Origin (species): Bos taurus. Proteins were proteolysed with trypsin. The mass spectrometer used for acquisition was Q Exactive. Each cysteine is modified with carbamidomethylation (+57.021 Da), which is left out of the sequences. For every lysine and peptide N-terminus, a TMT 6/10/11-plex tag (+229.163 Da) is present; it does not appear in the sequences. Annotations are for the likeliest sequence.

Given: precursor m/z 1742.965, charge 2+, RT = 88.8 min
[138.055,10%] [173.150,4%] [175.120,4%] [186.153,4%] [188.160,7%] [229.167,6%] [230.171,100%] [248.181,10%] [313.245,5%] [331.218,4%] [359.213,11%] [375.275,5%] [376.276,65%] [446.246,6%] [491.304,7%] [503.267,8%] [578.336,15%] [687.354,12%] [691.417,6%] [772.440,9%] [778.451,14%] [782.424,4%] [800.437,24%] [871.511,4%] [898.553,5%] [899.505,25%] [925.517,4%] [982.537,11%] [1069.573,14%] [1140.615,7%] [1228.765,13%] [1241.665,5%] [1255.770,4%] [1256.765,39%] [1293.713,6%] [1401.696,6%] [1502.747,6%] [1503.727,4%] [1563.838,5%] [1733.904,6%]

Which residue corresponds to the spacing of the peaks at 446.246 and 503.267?
That is a gap of 57.021, so it matches glycine (G) (residue mass 57.021).

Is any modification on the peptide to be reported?
No, nothing to report.

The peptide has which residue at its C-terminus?
Lysine [K].

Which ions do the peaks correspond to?
376.276 (y1 +K), 491.304 (y2 +D), 578.336 (y3 +S), 691.417 (y4 +L), 778.451 (y5 +S), 925.517 (y6 +F), 982.537 (y7 +G), 1069.573 (y8 +S), 1140.615 (y9 +A), 1241.665 (y10 +T), 1401.696 (y11 +C), 1502.747 (y12 +T), 1293.713 (y20^2+), 1563.838 (y26^2+), 359.213 (b1 +E), 446.246 (b2 +S), 503.267 (b3 +G), 687.354 (b5 +PS), 800.437 (b6 +L), 899.505 (b7 +V), 1256.765 (b8 +K), 782.424 (b6-H2O), 331.218 (a1), 772.440 (a6), 871.511 (a7), 1228.765 (a8), 230.171 (tag ion)

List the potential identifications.
1) ESGPSLVKPSQTLSLTCTASGFSLSDK [90%]

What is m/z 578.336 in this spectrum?
The peak at m/z 578.336 comes from y3, that is, the last 3 residues (SDK), charge 1+.